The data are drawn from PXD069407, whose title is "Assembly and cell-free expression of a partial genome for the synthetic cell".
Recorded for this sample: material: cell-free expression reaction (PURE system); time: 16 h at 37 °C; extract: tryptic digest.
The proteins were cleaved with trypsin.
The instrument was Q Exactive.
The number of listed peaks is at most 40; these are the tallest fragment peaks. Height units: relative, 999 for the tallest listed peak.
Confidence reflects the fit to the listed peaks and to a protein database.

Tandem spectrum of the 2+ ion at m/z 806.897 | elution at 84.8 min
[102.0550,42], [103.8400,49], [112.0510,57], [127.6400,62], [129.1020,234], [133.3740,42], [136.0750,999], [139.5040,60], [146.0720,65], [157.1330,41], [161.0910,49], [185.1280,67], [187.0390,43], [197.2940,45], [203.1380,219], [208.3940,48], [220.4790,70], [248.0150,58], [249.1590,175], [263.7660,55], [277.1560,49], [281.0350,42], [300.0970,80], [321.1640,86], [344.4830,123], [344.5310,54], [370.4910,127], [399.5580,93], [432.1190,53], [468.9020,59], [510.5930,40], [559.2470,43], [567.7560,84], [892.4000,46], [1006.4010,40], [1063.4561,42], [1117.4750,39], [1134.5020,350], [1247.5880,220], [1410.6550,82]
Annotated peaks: 136.0750 -> immonium Y, 1134.5020 -> b11, 1247.5880 -> b12, 203.1380 -> y2, 249.1590 -> int(IY-28), 567.7560 -> b11^2+, 1410.6550 -> b13, 185.1280 -> y2-18, 277.1560 -> int(IY), 892.4000 -> b8, 559.2470 -> b11-17^2+, 102.0550 -> immonium E, 1063.4561 -> b10, 1117.4750 -> b11-17
Assignment: KPTDAESYGNAIYIA
Estimated probability: 0.90
Competing matches: none
PTMs: none
Calculated monoisotopic mass: 1611.7781 Da
Source protein: 1-acyl-sn-glycerol-3-phosphate acyltransferase (plsC, P26647)
Position in protein: 57-71
Neutral mass: 1611.779 Da